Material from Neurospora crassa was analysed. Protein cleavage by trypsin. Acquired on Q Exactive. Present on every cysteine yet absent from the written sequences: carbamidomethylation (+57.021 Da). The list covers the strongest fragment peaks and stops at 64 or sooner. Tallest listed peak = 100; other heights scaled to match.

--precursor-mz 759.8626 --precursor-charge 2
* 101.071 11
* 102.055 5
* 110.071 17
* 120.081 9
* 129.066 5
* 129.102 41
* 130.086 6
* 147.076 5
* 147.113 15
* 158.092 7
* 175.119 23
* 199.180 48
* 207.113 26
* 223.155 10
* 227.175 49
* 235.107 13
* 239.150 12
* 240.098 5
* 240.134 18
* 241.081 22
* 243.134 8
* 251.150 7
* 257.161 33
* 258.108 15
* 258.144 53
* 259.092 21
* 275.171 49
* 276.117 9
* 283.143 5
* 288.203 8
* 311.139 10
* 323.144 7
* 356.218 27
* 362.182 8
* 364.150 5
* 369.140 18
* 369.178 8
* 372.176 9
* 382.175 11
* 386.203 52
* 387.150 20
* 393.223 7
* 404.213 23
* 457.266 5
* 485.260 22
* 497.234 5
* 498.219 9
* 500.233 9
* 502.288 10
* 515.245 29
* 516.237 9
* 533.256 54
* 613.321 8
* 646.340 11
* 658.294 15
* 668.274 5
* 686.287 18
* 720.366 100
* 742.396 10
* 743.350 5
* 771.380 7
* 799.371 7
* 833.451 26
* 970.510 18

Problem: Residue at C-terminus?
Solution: Arginine, R.

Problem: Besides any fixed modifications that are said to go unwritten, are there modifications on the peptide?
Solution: The answer is no.

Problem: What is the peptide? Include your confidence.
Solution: SFEGQHIPTEFAR
Match probability: 0.90

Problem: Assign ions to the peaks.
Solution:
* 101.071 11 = imm. Q
* 102.055 5 = imm. E
* 110.071 17 = imm. H
* 120.081 9 = imm. F
* 129.066 5 = ?
* 129.102 41 = ?
* 130.086 6 = ?
* 147.076 5 = ?
* 147.113 15 = ?
* 158.092 7 = y1-NH3
* 175.119 23 = y1
* 199.180 48 = ?
* 207.113 26 = a2
* 223.155 10 = ?
* 227.175 49 = ?
* 235.107 13 = b2
* 239.150 12 = ?
* 240.098 5 = ?
* 240.134 18 = ?
* 241.081 22 = ?
* 243.134 8 = ?
* 251.150 7 = ?
* 257.161 33 = ?
* 258.108 15 = ?
* 258.144 53 = ?
* 259.092 21 = ?
* 275.171 49 = ?
* 276.117 9 = ?
* 283.143 5 = ?
* 288.203 8 = ?
* 311.139 10 = ?
* 323.144 7 = int(GQH)
* 356.218 27 = ?
* 362.182 8 = ?
* 364.150 5 = b3
* 369.140 18 = ?
* 369.178 8 = ?
* 372.176 9 = ?
* 382.175 11 = ?
* 386.203 52 = ?
* 387.150 20 = ?
* 393.223 7 = y3
* 404.213 23 = ?
* 457.266 5 = ?
* 485.260 22 = ?
* 497.234 5 = ?
* 498.219 9 = ?
* 500.233 9 = ?
* 502.288 10 = ?
* 515.245 29 = ?
* 516.237 9 = ?
* 533.256 54 = ?
* 613.321 8 = ?
* 646.340 11 = ?
* 658.294 15 = a6
* 668.274 5 = b6-H2O
* 686.287 18 = b6
* 720.366 100 = y6
* 742.396 10 = ?
* 743.350 5 = ?
* 771.380 7 = a7
* 799.371 7 = b7
* 833.451 26 = y7
* 970.510 18 = y8

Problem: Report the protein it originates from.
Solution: Mitochondrial import inner membrane translocase subunit tim50 (tim50, Q874C1), residues 401 to 413.